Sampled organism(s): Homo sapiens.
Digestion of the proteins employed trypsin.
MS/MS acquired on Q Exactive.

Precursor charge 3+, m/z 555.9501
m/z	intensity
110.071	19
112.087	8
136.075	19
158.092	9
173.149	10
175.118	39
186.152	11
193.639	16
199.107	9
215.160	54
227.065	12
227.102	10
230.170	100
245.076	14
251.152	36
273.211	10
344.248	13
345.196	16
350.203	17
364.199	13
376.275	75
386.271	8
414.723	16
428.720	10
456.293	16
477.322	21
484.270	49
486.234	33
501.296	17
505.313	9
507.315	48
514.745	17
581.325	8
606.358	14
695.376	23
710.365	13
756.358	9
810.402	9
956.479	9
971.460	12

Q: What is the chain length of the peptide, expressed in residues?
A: The peptide is 10 residues long.

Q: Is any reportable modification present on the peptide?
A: Yes - a TMT 6/10/11-plex tag on the N-terminus and a TMT 6/10/11-plex tag on K10.

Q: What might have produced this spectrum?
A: [TMT6plex]-RDPEEDGMMK[TMT6plex]
Posterior probability: 0.99

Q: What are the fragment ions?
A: imm(R-NH3) 112.087, b1²⁺ 193.639, int. PE-CO 199.107, int. ED-H2O 227.065, int. PE 227.102, cleaved tag 230.170, int. ED 245.076, b2²⁺ 251.152, b4²⁺ 364.199, y1 376.275, b1 386.271, b5²⁺ 428.720, b2-NH3 484.270, b6²⁺ 486.234, b2 501.296, y2 507.315, b7²⁺ 514.745, b3-NH3 581.325, y4 695.376, b4-NH3 710.365, y5 810.402, b6 971.460